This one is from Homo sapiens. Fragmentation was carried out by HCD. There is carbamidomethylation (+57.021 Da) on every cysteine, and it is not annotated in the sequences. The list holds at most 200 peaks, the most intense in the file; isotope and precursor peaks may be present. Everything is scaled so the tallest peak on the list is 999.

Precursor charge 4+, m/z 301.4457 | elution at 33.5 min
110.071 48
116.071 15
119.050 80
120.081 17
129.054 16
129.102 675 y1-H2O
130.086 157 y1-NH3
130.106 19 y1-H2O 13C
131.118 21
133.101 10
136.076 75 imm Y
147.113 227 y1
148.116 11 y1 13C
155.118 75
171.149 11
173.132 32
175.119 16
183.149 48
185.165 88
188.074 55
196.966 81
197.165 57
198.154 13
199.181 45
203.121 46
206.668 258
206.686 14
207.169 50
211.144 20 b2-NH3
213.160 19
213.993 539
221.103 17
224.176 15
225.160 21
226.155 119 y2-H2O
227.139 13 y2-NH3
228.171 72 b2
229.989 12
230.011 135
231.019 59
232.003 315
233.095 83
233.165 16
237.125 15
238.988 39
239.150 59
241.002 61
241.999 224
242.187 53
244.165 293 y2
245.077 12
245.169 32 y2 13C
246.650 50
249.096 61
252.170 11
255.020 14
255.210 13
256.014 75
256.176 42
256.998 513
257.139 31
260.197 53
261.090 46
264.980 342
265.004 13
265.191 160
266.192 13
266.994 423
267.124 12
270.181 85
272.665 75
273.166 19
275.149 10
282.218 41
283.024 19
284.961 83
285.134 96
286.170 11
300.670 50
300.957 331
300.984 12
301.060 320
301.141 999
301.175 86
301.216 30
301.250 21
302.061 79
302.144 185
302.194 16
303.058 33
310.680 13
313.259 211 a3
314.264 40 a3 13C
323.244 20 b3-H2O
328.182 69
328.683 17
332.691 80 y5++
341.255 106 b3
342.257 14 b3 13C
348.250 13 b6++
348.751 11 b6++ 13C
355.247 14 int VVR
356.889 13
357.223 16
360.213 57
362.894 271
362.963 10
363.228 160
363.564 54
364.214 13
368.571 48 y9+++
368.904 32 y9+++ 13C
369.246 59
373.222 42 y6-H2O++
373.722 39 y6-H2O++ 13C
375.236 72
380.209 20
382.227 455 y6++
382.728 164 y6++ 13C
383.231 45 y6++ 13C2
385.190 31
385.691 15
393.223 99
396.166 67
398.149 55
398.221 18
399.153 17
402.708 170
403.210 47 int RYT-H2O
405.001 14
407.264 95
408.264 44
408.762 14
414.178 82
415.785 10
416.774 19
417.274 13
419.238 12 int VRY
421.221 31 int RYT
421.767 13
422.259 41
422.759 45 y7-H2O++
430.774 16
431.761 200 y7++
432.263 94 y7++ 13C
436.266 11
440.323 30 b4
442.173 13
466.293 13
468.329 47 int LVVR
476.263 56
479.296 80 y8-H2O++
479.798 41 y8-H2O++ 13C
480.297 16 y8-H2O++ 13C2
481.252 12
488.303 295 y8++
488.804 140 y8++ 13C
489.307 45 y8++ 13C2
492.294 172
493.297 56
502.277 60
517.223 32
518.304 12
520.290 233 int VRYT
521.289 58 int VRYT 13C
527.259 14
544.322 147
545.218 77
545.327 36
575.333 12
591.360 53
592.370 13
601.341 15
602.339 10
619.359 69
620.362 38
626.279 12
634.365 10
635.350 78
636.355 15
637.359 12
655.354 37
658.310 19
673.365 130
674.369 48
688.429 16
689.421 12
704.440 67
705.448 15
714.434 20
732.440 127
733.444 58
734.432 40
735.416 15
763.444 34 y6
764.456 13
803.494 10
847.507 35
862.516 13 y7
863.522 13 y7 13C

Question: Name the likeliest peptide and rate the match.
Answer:
1. VKLVVRYTPK, almost certain

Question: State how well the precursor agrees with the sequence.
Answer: The calculated m/z comes out at 301.4459, for an error of -0.8 ppm.

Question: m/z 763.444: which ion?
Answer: The annotation at m/z 763.444 is y6, which stands for the last 6 residues (VRYTPK), charge 1+.

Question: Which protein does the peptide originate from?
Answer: Protein lin-7 homolog A (LIN7A, O14910), residues 182 to 191; number of other genes with the same peptide: 1.

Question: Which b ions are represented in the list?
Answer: b2, b3, b4 and b6.